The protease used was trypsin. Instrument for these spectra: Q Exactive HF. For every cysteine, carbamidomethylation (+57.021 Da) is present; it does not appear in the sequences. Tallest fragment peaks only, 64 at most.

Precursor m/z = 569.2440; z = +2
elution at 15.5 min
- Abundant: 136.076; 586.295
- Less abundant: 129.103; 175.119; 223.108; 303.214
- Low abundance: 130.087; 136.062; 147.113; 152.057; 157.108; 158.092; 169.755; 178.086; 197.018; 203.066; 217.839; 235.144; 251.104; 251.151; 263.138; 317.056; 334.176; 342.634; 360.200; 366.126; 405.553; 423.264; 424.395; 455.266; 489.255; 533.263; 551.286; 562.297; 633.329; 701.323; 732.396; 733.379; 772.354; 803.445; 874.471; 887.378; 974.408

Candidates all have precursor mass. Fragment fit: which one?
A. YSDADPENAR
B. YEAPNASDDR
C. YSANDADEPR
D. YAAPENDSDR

(A)

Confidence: 99%
Ion assignments: 136.08 imm(Y), 157.11 y1-H2O, 158.09 y1-NH3, 175.12 y1, 203.07 int. SD, 223.11 a2, 251.10 b2, 360.20 y3, 366.13 b3, 586.30 y5, 701.32 y6, 772.35 y7, 887.38 y8, 974.41 y9